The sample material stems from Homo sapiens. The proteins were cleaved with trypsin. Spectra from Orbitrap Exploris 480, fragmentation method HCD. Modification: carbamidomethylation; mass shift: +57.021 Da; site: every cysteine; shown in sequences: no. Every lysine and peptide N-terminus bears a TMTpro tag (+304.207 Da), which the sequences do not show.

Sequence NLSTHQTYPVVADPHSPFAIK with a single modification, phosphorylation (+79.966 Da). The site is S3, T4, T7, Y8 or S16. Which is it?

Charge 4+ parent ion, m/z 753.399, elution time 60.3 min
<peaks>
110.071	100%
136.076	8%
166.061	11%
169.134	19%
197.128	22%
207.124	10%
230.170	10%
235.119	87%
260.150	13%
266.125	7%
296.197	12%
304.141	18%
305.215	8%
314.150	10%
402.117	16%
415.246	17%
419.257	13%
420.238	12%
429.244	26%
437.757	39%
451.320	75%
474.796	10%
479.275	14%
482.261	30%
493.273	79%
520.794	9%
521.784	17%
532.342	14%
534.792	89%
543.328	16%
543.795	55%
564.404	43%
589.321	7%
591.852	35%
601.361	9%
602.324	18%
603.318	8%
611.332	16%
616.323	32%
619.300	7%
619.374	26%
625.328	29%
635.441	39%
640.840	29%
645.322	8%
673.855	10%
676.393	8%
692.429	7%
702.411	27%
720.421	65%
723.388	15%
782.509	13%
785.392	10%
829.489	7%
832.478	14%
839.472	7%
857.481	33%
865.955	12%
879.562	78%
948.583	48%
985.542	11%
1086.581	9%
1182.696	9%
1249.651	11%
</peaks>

The assignment to S16 agrees with b8^2 at 625.328, y8^2 at 640.840 and b10^2 at 723.388, while the assignment to Y8 does not. What is seen for b7^2 at 543.795, b8^2 at 625.328 and y8^2 at 640.840 fits S16 and does not fit T7. When tested against b6^2 at 493.273, b7^2 at 543.795 and b4 at 720.421, the placement at S16 holds and the placement at T4 does not. Site assignment: S16 (NLSTHQTYPVVADPHS[Phospho]PFAIK).

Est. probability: 0.99
Peak identities: immonium H 110.071 | immonium Y 136.076 | int(PV-28) 169.134 | int(PV) 197.128 | int(PH-28) 207.124 | int(PH) 235.119 | int(HQ) 266.125 | int(PVV) 296.197 | cleaved tag 305.215 | int(PHS[Phospho]) 402.117 | b1 419.257 | b5-18^2 420.238 | b5^2 429.244 | y1 451.320 | y6-98^2 474.796 | int(PVVAD) 482.261 | b6^2 493.273 | b2 532.342 | b7-18^2 534.792 | y7-98^2 543.328 | b7^2 543.795 | y2 564.404 | y8-98^2 591.852 | b3-18 601.361 | b8-18^2 616.323 | b3 619.374 | b8^2 625.328 | y3 635.441 | y8^2 640.840 | b9^2 673.855 | a4 692.429 | b4-18 702.411 | b4 720.421 | b10^2 723.388 | y4 782.509 | a5 829.489 | y13-98^2 832.478 | b5-18 839.472 | b5 857.481 | b13^2 865.955 | y5 879.562 | y6-98 948.583 | b6 985.542 | b7 1086.581 | y8-98 1182.696 | b8 1249.651